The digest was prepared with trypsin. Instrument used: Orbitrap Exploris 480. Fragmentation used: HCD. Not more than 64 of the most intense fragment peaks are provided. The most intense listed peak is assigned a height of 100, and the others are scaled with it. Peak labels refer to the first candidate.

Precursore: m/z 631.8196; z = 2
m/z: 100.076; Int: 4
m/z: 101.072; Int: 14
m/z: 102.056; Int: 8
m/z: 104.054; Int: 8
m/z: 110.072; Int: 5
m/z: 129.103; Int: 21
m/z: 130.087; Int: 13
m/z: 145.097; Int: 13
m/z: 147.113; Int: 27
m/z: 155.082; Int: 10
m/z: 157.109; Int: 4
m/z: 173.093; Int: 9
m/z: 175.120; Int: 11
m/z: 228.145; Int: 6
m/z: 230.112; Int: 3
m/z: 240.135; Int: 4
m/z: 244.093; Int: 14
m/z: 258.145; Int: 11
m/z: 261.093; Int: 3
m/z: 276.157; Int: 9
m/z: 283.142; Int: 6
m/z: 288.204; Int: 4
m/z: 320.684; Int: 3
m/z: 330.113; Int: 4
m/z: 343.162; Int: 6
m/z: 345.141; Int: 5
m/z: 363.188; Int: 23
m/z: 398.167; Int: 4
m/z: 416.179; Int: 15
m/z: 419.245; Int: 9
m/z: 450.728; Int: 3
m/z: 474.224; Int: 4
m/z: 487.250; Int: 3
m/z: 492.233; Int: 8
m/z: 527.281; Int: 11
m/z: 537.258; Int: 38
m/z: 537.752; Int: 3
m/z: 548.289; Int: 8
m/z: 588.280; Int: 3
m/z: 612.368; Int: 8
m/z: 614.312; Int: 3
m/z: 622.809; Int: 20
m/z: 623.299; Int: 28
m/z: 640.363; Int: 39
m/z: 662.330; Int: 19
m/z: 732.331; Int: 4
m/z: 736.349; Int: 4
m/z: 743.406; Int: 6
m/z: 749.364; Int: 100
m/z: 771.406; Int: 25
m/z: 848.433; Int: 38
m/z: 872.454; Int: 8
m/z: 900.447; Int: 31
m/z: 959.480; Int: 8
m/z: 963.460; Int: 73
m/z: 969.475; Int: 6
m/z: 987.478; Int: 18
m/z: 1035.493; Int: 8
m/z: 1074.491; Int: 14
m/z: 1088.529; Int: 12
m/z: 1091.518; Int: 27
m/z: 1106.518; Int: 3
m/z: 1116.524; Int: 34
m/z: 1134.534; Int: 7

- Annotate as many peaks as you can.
  147.11: y1, 276.16: y2, 363.19: y3, 492.23: y4, 736.35: y6, 1035.49: y9, 1106.52: y10, 228.15: b2, 527.28: b5, 640.36: b6, 320.68: b6 2+, 771.41: b7, 900.45: b8, 450.73: b8 2+, 987.48: b9, 1116.52: b10, 129.10: y1-H2O, 130.09: y1-NH3, 258.15: y2-H2O, 474.22: y4-H2O, 1088.53: y10-H2O, 969.48: b9-H2O, 612.37: a6, 743.41: a7, 872.45: a8, 959.48: a9, 622.81: precursor-H2O 2+, 623.30: precursor-NH3 2+, 102.06: immonium E, 104.05: immonium M

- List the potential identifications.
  {"RAPMAIMESEK": "very high, 99%"}
Probably co-isolated: ATQDVSNEMIR (2+), giving 173.09: b2, 175.12: y1, 288.20: y2, 416.18: b4, 419.25: y3, 548.29: y4, 662.33: y5, 749.36: y6, 848.43: y7, 963.46: y8, 1091.52: y9